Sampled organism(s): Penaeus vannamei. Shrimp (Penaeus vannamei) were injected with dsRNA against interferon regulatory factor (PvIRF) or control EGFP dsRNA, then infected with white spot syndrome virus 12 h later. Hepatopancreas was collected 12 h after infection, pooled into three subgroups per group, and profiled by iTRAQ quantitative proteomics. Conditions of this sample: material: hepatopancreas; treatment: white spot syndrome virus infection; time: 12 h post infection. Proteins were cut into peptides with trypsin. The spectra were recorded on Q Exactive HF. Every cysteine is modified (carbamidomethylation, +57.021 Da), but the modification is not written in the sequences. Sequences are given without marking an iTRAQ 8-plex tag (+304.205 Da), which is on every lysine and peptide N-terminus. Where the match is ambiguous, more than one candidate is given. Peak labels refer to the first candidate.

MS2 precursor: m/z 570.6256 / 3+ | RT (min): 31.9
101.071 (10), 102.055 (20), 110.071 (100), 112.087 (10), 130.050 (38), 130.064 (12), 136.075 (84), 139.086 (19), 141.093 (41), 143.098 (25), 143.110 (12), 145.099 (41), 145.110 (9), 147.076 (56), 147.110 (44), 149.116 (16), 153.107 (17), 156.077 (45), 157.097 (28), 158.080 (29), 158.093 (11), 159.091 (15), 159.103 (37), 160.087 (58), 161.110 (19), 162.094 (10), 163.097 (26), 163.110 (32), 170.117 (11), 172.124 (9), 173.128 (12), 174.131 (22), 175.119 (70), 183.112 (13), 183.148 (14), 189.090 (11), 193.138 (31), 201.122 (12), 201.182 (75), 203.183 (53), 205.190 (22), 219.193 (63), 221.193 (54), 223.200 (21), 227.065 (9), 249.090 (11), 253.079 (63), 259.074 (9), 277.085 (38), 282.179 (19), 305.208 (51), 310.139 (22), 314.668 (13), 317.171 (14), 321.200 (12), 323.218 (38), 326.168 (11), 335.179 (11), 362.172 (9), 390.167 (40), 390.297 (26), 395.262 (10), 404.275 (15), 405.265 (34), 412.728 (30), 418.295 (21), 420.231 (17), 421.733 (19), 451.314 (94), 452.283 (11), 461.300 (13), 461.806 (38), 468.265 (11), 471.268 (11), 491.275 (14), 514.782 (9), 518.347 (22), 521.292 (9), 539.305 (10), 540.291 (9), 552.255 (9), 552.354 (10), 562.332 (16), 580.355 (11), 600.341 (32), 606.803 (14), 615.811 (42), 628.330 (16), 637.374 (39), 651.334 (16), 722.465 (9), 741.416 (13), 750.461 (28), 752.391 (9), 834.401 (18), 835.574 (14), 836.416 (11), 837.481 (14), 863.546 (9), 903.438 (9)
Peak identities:
* 101.071 = immonium Q
* 110.071 = immonium H
* 130.050 = y1-NH3+
* 136.075 = immonium Y
* 147.076 = y1+
* 305.208 = intact tag
* 310.139 = y2+
* 314.668 = b3++
* 412.728 = b5-H2O++
* 420.231 = b1+
* 421.733 = b5++
* 471.268 = b6++
* 491.275 = b2+
* 514.782 = b7++
* 600.341 = a3+
* 606.803 = b9-H2O++
* 615.811 = b9++
* 628.330 = b3+
* 651.334 = b10++
* 741.416 = b4+
Suggested sequence: DAHITVSSDAVYQ [very strong, 99%]
PTMs: only the fixed ones; Error: -1.5 ppm; Share of listed intensity explained: 24%; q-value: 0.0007; From protein: MAM domain-containing protein (C7M84_021445, A0A3R7PBW7); Position in protein: 707-719; Species: Penaeus vannamei; Precursor neutral mass: 1708.855 Da; Specificity: one end was not made by the enzyme; Stretches of unproven order: S8-D9